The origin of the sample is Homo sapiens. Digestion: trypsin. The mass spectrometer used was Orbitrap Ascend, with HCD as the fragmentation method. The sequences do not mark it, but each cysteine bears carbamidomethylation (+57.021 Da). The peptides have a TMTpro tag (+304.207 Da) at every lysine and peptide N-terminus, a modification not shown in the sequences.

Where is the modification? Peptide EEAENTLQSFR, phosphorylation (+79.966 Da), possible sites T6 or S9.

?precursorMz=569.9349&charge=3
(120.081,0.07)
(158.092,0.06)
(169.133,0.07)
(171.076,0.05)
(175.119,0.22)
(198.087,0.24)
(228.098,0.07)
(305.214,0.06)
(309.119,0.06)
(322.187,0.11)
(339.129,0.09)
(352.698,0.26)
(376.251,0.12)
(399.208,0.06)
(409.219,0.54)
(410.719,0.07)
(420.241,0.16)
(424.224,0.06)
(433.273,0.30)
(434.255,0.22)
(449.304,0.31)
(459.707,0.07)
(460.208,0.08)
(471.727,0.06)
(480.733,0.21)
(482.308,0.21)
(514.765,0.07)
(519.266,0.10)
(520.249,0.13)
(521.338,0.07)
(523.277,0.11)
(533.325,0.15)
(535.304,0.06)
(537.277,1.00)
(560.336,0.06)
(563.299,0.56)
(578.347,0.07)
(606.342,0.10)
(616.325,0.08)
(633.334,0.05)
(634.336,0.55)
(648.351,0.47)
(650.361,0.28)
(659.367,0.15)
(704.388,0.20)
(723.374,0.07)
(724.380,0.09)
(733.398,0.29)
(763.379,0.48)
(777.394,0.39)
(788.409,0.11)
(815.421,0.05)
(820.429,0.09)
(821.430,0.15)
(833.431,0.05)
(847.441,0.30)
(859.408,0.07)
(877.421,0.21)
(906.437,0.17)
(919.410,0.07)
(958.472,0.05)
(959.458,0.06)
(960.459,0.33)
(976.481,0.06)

T6, not S9, is consistent with y3 at 409.219 and y5 at 650.361. With the modification at T6, the peptide reads EEAENT(+79.97)LQSFR.

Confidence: very high
Matched peaks: 120.081 Imm-F; 158.092 y1-NH3; 175.119 y1; 305.214 cleaved tag; 322.187 y2; 409.219 y3; 424.224 y7-H3PO4 2+; 434.255 b1; 519.266 y4-H2O; 520.249 y4-NH3; 535.304 a2; 537.277 y4; 563.299 b2; 606.342 a3; 616.325 b3-H2O; 633.334 y5-NH3; 634.336 b3; 650.361 y5; 733.398 y6-H3PO4; 763.379 b4; 847.441 y7-H3PO4; 859.408 b5-H2O; 877.421 b5; 960.459 b6-H3PO4; 976.481 y8-H3PO4